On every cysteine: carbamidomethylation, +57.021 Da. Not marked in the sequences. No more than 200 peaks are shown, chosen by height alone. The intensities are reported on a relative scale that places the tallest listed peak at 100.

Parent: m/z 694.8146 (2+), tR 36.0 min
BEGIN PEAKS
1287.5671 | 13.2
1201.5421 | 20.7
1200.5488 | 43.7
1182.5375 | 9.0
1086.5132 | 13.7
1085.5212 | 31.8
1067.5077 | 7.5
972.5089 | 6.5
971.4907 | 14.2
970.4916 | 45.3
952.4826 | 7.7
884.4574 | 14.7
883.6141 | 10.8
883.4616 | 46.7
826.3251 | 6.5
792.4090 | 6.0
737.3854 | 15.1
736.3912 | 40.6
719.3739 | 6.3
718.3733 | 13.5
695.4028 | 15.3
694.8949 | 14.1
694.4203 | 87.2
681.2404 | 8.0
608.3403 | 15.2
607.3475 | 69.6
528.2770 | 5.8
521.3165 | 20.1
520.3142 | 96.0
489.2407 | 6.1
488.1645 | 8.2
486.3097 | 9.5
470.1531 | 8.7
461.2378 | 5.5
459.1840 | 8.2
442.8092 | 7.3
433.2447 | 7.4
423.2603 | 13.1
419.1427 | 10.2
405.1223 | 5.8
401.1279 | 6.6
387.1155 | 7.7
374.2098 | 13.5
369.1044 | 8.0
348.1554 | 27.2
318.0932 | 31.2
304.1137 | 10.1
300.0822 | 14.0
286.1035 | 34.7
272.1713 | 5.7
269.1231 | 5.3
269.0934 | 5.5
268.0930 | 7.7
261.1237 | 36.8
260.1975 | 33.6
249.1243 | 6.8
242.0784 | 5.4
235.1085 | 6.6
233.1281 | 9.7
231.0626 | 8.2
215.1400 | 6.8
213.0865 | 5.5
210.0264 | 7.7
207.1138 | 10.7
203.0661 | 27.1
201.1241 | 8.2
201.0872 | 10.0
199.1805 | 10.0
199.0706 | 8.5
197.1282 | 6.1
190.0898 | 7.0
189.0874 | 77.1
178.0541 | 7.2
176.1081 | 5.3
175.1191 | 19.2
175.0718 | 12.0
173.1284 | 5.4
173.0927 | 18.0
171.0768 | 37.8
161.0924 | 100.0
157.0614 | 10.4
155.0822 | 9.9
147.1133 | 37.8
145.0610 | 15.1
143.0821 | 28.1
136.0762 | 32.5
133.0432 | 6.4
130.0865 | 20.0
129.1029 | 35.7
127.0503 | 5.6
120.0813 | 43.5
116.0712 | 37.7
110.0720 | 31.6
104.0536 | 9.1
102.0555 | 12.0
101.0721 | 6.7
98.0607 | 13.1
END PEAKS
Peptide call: TSDDSFESPYIK - 99%
Chemical formula: C61H89N13O24
Calculated monoisotopic mass: 1387.6143 Da
Precursor mass error: +0.2 ppm
Matched intensity: 67%
Bonds covered: 11 of 11
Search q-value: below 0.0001
Protein match: YAG7-like dimerisation domain-containing protein (FUG_LOCUS296763, A0A4E9DW73)
Residues: 154-165
Protein's organism: Gibberella zeae
Measured neutral mass: 1387.615 Da
Residues the ladder does not order: none
Explained peaks: 161.0924 (a(2)+), 520.3142 (y(4)+), 189.0874 (b(2)+), 607.3475 (y(5)+), 883.4616 (y(7)+), 970.4916 (y(8)+), 1200.5488 (y(10)+), 120.0813 (imm F), 736.3912 (y(6)+), 147.1133 (y(1)+), 171.0768 (b(2)-H2O+), 261.1237 (internal PY), 129.1029 (y(1)-H2O+), 286.1035 (b(3)-H2O+), 260.1975 (y(2)+), 136.0762 (imm Y), 1085.5212 (y(9)+), 318.0932 (internal SDD), 348.1554 (internal SPY), 203.0661 (internal SD), 1201.5421 (y(10)+ M+1), 521.3165 (y(4)+ M+1), 130.0865 (y(1)-NH3+), 884.4574 (y(7)+ M+1), 971.4907 (y(8)+ M+1), 300.0822 (internal SDD-H2O), 718.3733 (y(6)-H2O+), 374.2098 (internal PYI), 1287.5671 (y(11)+), 423.2603 (y(3)+), 102.0555 (imm E), 175.0718 (internal SD-CO), 207.1138 (internal SF-CO), 419.1427 (b(4)+), 304.1137 (b(3)+), 233.1281 (internal PY-CO), 1182.5375 (y(10)-H2O+), 231.0626 (internal DD), 488.1645 (b(5)-H2O+), 952.4826 (y(8)-H2O+), 1067.5077 (y(9)-H2O+), 190.0898 (b(2)+ M+1), 401.1279 (b(4)-H2O+), 235.1085 (internal SF), 719.3739 (y(6)-H2O+ M+1), 461.2378 (internal SPYI)

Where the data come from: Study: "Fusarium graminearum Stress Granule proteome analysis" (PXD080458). Sample source (organism): Fusarium graminearum. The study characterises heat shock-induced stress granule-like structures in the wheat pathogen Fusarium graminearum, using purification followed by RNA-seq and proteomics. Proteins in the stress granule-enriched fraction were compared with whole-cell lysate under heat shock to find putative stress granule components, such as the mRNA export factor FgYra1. The sample: extract: stress granule-enriched fraction. The protease used was trypsin. Analysis was carried out on Q Exactive.